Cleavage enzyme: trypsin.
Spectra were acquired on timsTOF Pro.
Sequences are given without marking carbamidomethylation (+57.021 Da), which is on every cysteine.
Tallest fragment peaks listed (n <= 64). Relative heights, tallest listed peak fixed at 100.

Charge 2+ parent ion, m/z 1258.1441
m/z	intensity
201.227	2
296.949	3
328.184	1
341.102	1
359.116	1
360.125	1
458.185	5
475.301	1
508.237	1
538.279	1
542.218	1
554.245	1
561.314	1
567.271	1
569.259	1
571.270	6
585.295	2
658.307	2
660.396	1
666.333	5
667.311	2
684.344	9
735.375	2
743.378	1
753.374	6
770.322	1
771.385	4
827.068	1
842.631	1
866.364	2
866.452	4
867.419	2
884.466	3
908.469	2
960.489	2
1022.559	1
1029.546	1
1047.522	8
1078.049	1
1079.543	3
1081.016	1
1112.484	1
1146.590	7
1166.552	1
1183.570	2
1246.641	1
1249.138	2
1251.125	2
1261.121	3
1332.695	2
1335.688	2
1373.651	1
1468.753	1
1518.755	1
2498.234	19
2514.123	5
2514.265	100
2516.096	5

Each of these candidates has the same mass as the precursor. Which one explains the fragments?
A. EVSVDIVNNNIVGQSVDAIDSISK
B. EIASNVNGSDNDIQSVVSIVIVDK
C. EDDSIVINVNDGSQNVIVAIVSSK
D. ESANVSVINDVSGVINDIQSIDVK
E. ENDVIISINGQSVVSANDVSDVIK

Answer: E
Matched fragment ions of the b and y series: 0 for A, 0 for B, 0 for C, 1 for D and 14 for E.

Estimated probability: 99%
Peak labels:
- internal DVI, 328.184
- b3-H2O, 341.102
- b3, 359.116
- b4, 458.185
- b5-NH3, 554.245
- y5, 561.314
- b5, 571.270
- y6, 660.396
- b6-H2O, 666.333
- b6, 684.344
- b7-H2O, 753.374
- b7, 771.385
- b8-H2O, 866.452
- b8, 884.466
- y9, 960.489
- y20++, 1029.546
- y10, 1047.522
- y11, 1146.590
- b11-NH3, 1166.552
- b11, 1183.570
- precursor-H2O++, 1249.138
- y13, 1332.695
- b14, 1468.753